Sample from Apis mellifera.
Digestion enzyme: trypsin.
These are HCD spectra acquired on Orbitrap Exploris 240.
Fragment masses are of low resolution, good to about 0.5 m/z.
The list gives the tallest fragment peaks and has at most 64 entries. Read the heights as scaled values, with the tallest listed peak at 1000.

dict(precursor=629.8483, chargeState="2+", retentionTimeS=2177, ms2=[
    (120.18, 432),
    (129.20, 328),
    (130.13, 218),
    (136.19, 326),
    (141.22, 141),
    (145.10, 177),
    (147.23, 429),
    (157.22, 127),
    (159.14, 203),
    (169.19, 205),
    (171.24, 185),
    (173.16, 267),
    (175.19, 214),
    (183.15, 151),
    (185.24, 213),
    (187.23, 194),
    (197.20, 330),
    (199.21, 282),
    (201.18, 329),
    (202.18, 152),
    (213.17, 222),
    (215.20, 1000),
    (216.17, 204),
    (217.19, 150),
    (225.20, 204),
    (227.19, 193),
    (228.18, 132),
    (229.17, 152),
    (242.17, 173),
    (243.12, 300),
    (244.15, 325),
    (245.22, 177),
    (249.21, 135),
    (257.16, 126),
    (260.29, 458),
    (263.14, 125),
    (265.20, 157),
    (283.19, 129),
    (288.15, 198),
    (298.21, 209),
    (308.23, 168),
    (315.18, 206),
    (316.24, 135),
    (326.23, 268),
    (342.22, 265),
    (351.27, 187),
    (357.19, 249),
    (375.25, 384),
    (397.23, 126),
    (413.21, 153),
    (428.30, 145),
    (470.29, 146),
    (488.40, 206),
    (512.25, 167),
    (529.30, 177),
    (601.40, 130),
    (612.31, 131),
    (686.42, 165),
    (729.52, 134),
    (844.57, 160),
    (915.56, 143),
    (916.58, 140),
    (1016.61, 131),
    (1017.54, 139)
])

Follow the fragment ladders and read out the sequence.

The precursor appears at m/z 629.8483 with charge 2+; its neutral mass is 1257.682 Da.

Start at 19.018 (water plus a proton) and follow the y series from the C-terminus:
y1 147.23: +128.21 = K/Q
y2 260.29: +113.06 = L/I
y3 375.25: +114.96 = D
y4 488.40: +113.15 = L/I
y5 601.40: +113.00 = L/I
y6 729.52: +128.12 = K/Q
y7 844.57: +115.05 = D
y8 915.56: +70.99 = A
y9 1016.61: +101.05 = T
Going from the last y ion to the whole peptide (MH+): 242.08 = a mass that would fit E + L/I, or K/Q + N

Combined: [242.08 Da]TAD(K/Q)LLDL(K/Q). These steps give only the mass of each gap. I and L are not distinguished.

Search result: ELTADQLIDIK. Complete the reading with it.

EL weighs 242.127, for the gap of 242.08.
Peptide mass: 1257.682 Da (calculated).

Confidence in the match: very strong
Assigned peaks: a2 215.20, y2 260.29, y1 147.23, y3 375.25, y1-H2O 129.20, b2 243.12, b3-H2O 326.23, y4 488.40, b2-H2O 225.20, b5-H2O 512.25, y7 844.57, y8 915.56, y6 729.52, y9 1016.61, y5 601.40, b4-H2O 397.23